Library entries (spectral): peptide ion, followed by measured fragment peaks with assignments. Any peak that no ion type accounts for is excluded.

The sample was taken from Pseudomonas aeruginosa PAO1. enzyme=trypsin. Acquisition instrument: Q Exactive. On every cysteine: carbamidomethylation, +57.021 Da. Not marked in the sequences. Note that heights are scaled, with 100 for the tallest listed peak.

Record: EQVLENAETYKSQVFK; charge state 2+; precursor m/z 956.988
240.10 46% b2-H2O; 241.08 11% b2-NH3; 258.11 100% b2; 294.18 39% y2; 339.17 83% b3-H2O; 357.18 64% b3; 393.25 14% y3; 608.34 18% y5;
947.98 43% precursor-H2O^2; 1129.59 39% y9; 1314.69 76% y11; 1443.71 63% y12; 1556.81 35% y13; 1557.81 43% y13 M+1
Match confidence: almost certain, 99%

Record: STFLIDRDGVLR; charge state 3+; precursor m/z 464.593
120.08 58% immonium F; 158.09 4% y1-NH3; 161.09 18% a2; 175.12 25% y1; 189.09 15% b2; 318.14 8% b3-H2O; 358.21 15% y6^2; 415.73 11% y7^2;
444.29 11% y4; 458.59 4% precursor-H2O^3; 472.27 37% y8^2; 528.81 57% y9^2; 602.35 100% y10^2; 813.42 5% y7-NH3
Match confidence: almost certain, 99%

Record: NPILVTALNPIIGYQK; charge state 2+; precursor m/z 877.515
136.08 4% immonium Y; 183.15 13% int. PI-CO; 184.11 5% a2; 195.08 6% b2-NH3; 199.18 4% int. IL-CO; 211.14 13% int. PI; 212.10 24% b2; 227.17 5% int. IL;
228.13 4% int. LN; 257.16 3% y2-H2O; 258.14 6% y2-NH3; 275.17 6% y2; 297.19 10% a3; 307.18 16% b3-H2O; 308.16 39% b3-NH3; 324.23 17% int. PIL;
325.19 100% b3; 349.15 3% int. GYQ; 400.22 4% int. TALN; 410.28 8% a4; 420.26 4% b4-H2O; 421.24 22% b4-NH3; 423.30 8% int. PILV; 438.27 54% b4;
462.23 3% int. IGYQ; 495.25 44% y4; 509.34 3% a5; 520.31 16% b5-NH3; 537.34 19% b5; 544.31 3% int. PIIGY; 595.38 3% int. PILVTA; 608.34 28% y5;
620.38 7% b6-H2O; 621.36 3% b6-NH3; 638.39 6% b6; 672.37 4% int. PIIGYQ; 691.41 12% b7-H2O; 709.42 8% b7; 805.48 3% b8-NH3; 818.47 60% y7;
822.51 9% b8; 915.50 3% y8-NH3; 932.52 33% y8; 936.55 3% b9; 1045.60 31% y9; 1116.64 30% y10; 1217.69 74% y11; 1316.75 58% y12;
1429.84 42% y13; 1542.92 6% y14
Match confidence: almost certain, 99%